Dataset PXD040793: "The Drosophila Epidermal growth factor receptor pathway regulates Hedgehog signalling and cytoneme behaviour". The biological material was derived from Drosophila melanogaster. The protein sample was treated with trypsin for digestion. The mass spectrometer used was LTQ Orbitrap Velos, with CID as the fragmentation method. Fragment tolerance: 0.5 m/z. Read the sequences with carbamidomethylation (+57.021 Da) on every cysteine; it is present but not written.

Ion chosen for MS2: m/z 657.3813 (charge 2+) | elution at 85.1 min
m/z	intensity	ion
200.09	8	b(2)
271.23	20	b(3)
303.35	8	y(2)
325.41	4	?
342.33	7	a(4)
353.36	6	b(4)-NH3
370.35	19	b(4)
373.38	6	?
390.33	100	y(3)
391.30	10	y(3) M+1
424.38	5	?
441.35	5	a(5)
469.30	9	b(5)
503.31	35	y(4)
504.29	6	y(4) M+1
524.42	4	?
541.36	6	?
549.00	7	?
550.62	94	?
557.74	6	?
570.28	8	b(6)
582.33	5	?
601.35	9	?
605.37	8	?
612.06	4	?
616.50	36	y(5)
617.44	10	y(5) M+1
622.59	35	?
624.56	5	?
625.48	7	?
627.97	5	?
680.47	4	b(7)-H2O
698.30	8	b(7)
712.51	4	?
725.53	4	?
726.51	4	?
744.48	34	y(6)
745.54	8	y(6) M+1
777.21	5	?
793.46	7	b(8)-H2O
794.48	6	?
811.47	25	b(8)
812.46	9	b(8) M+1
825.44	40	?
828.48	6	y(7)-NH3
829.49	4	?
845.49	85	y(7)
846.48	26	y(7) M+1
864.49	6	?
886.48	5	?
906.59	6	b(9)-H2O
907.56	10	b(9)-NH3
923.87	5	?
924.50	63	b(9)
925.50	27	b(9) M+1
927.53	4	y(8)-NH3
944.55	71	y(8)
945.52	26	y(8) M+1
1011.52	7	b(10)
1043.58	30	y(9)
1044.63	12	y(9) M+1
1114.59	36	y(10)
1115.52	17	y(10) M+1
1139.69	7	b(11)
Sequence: AQAVVTQILSQR - 0.99
Theoretical neutral mass: 1312.7463 Da; Precursor mass error: +1.3 ppm; Matched intensity: 74%; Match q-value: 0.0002; Neutral mass: 1312.748 Da; Order taken from the database: A1-Q2